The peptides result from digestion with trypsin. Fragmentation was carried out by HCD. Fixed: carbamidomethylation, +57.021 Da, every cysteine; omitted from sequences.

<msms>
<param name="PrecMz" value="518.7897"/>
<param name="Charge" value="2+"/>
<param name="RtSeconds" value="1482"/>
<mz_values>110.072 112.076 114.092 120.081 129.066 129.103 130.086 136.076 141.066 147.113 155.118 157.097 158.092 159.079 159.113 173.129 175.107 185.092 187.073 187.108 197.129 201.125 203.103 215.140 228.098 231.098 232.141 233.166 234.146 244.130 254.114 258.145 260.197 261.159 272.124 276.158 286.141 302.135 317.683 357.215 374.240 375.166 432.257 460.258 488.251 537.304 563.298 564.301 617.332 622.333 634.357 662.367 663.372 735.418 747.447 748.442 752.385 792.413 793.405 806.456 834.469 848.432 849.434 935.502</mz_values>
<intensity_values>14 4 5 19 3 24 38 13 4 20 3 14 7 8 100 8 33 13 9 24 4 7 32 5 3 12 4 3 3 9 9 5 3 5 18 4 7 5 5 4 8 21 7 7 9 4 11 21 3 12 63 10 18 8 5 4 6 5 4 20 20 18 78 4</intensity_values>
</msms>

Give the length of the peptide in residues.
9 residues long.

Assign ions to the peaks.
147.113 y1+, 260.197 y2+, 374.240 y3+, 537.304 y4+, 634.357 y5+, 317.683 y5++, 747.447 y6+, 834.469 y7+, 203.103 b2+, 129.103 y1-H2O+, 130.086 y1-NH3+, 357.215 y3-NH3+, 617.332 y5-NH3+, 185.092 b2-H2O+, 272.124 b3-H2O+, 175.107 a2+, 375.166 internal-PYN, 488.251 internal-LPYN, 136.076 imm(Y)

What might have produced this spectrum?
TTSLPYNIK 99%
Likely also present: TEALTQAFR (2+, m/z 518.78): 231.098 b2+, 302.135 b3+, 622.333 y5+, 735.418 y6+, 806.456 y7+, 935.502 y8+